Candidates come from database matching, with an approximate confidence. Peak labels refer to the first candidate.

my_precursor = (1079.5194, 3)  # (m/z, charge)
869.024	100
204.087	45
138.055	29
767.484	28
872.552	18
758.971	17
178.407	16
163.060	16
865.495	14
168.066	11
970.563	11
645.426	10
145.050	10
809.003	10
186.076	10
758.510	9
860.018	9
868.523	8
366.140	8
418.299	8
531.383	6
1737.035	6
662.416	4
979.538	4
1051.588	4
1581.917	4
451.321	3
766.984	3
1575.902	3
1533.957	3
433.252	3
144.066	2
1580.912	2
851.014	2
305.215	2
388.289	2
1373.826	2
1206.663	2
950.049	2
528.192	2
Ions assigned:
- 138.055: HexNAc fragment oxonium
- 144.066: HexNAc fragment oxonium
- 168.066: HexNAc-2H2O oxonium
- 186.076: HexNAc-H2O oxonium
- 204.087: HexNAc oxonium
- 305.215: tag ion
- 366.140: HexHexNAc oxonium
- 418.299: b1
- 451.321: y1
- 528.192: Hex2HexNAc oxonium
- 531.383: b2
- 645.426: b3
- 662.416: y3
- 758.510: b4
- 767.484: Y0++
- 869.024: Y1++
- 872.552: b5
- 970.563: Y2++
- 1051.588: Y3++
- 1533.957: Y0
- 1737.035: Y1
Candidates, best first:
- [+304.2071]-LLNINPN[+1702.5813]K[+304.2071], high
Chemical formula: C121[13C]14H228N16[15N]4O68
Theoretical neutral mass: 3235.5349 Da
Matched intensity: 71%
Backbone bonds with an ion: 6 of 7
From protein: Lysosome-associated membrane glycoprotein 1 (LAMP1, P11279)
Position in protein: 255-262
Organism: Homo sapiens
Observed mass: 3235.536 Da

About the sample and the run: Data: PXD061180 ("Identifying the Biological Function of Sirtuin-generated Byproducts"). Origin (species): Homo sapiens. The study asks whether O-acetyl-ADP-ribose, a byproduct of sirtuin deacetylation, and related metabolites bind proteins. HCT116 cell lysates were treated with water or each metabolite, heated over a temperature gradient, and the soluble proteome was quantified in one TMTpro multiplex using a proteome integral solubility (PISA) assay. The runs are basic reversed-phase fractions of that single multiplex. Sample conditions: strain: HCT116; material: cell lysate; extract: soluble fraction after 48-58 °C heat gradient; multiplexed treatments: water control, O-acetyl-ADP-ribose, ADP-ribose, nicotinamide, NAD, AMP (1 mM each). Protease for the digest: trypsin. Instrument: Orbitrap Fusion Lumos; fragmentation: HCD.